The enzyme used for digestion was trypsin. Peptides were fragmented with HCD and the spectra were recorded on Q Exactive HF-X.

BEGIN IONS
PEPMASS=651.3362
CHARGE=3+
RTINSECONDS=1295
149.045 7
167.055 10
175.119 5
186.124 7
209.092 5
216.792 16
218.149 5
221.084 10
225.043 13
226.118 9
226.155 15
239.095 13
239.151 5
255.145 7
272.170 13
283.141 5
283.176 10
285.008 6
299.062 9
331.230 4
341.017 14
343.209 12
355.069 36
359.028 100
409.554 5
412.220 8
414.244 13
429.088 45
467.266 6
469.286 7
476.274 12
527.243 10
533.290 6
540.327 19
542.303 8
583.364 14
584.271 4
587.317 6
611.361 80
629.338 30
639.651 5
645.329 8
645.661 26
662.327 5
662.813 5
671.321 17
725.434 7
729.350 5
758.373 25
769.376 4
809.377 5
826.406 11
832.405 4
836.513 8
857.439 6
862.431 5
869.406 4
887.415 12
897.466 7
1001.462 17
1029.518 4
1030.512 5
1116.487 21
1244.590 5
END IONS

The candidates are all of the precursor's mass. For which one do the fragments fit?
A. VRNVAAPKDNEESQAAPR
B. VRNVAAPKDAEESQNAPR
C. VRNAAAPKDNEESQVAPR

A. b and y ions with a match: 19 for A, 12 for B and 3 for C.

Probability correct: 99%
Fragment annotation:
- y1, 175.119
- int. PK, 226.155
- b2-NH3, 239.151
- y2-NH3, 255.145
- y2, 272.170
- y3, 343.209
- int. APKD, 412.220
- y4, 414.244
- b9-H2O^2+, 467.266
- b4, 469.286
- b9^2+, 476.274
- b10^2+, 533.290
- b5, 540.327
- y5, 542.303
- a6, 583.364
- b6, 611.361
- y6, 629.338
- p-H2O^3+, 645.329
- p-NH3^3+, 645.661
- b12^2+, 662.327
- y12-NH3^2+, 662.813
- y12^2+, 671.321
- y7, 758.373
- b16-NH3^2+, 832.405
- b8, 836.513
- y8-H2O, 869.406
- y8, 887.415
- y9, 1001.462
- y10, 1116.487
- y11, 1244.590